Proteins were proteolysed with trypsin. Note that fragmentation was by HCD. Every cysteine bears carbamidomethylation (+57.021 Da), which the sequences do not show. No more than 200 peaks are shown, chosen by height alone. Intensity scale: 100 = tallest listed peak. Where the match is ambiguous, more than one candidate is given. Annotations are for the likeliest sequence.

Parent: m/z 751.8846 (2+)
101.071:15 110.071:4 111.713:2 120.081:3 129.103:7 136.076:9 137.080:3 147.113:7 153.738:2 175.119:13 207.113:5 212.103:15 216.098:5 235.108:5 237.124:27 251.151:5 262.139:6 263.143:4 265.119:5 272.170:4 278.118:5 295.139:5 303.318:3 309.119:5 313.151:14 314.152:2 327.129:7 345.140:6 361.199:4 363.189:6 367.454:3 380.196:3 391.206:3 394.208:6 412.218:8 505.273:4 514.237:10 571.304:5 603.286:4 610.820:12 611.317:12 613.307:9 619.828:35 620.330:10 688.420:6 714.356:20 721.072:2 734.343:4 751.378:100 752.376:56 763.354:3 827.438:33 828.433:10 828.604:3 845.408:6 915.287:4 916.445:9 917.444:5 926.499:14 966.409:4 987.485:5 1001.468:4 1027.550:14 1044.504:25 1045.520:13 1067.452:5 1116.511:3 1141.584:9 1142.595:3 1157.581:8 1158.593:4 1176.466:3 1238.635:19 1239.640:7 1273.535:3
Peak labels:
immonium H 110.071
immonium Y 136.076
y1 175.119
int(PN) 212.103
int(NT) 216.098
a2 237.124
b2 265.119
int(PNT-18) 295.139
int(PNT) 313.151
int(PNT) M+1 314.152
int(PNTV) 412.218
y9-18^2+ 505.273
y4 514.237
y10^2+ 571.304
y11-18^2+ 610.820
y11-17^2+ 611.317
y5 613.307
y11^2+ 619.828
y11^2+ M+1 620.330
y6 714.356
y7 827.438
y8 926.499
y9 1027.550
y10 1141.584
y10 M+1 1142.595
y11 1238.635
y11 M+1 1239.640
Likeliest peptide: TYPNTVLTVSHDR, 99%
Intensity explained: 44%
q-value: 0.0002
Observed mass: 1501.755 Da
Stretches of unproven order: T1-Y2, S10-D12